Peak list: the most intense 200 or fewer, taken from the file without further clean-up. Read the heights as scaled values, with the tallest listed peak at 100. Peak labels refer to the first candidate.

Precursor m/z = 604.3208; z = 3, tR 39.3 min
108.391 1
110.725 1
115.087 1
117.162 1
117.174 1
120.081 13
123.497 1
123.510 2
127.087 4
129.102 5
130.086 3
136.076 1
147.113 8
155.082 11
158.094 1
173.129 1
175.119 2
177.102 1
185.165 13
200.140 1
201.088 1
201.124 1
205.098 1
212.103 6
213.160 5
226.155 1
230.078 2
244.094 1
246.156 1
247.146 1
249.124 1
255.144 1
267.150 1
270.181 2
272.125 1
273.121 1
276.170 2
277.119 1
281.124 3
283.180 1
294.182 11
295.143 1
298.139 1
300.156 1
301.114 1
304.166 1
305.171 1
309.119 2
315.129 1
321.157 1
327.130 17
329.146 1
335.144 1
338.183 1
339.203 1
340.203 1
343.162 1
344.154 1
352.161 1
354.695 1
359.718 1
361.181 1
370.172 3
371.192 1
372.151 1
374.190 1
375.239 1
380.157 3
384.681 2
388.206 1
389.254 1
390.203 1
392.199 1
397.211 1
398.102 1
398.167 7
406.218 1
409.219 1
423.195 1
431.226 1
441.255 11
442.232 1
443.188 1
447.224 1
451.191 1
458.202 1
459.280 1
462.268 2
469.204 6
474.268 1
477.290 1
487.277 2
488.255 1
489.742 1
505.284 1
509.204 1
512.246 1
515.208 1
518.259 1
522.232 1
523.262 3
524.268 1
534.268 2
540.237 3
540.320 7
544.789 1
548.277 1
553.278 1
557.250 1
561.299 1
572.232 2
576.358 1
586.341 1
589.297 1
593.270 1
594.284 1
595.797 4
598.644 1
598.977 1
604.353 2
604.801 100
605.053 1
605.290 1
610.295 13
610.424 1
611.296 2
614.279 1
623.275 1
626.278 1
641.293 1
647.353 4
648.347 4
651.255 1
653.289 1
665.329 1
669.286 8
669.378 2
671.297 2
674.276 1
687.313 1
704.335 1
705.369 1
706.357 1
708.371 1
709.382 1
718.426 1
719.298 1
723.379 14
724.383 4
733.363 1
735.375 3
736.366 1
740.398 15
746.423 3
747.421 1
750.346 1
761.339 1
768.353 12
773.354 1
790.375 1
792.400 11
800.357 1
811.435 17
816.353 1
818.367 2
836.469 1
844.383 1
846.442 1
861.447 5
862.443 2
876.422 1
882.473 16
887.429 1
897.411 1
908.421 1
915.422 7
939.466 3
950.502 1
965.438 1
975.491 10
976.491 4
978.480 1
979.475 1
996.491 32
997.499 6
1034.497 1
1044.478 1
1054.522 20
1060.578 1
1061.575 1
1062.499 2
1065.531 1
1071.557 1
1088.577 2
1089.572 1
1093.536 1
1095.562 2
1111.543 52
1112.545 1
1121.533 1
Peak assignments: 175.119 (y1); 338.183 (y2); 409.219 (y3); 523.262 (y4); 610.295 (y5); 723.379 (y6); 836.469 (y7); 950.502 (y8); 1065.531 (y9); 534.268 (b4); 647.353 (b5); 746.423 (b6); 861.447 (b7); 431.226 (b7²⁺); 975.491 (b8); 1088.577 (b9); 544.789 (b9²⁺); 158.094 (y1-NH3); 321.157 (y2-NH3); 593.270 (y5-NH3); 705.369 (y6-H2O); 706.357 (y6-NH3); 846.442 (y14-H2O²⁺); 1071.557 (b9-NH3); 718.426 (a6); 1060.578 (a9); 598.644 (prec-NH3³⁺); 120.081 (imm(F)); 136.076 (imm(Y)); 524.268 (y4 M+1); 598.977 (prec-NH3³⁺ M+1); 611.296 (y5 M+1); 724.383 (y6 M+1); 747.421 (b6 M+1); 976.491 (b8 M+1); 1061.575 (a9 M+1); 1089.572 (b9 M+1)
Candidate: TRFELVDNILSNAYR
Estimated confidence: 99%
Molecular formula: C80H127N23O25
Species: Cellulophaga lytica

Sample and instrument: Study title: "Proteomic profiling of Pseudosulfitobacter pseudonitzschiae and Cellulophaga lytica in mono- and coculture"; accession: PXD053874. The study's record names Cellulophaga lytica and Pseudosulfitobacter pseudonitzschiae. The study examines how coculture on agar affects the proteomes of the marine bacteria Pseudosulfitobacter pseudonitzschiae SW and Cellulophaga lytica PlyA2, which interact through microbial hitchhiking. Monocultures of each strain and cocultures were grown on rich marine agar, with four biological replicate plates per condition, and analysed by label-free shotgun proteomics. Sample details: material: cells from agar colonies; medium: RMAR agar (1.2% agar). The protease here was trypsin. These are HCD spectra acquired on Orbitrap Exploris 480.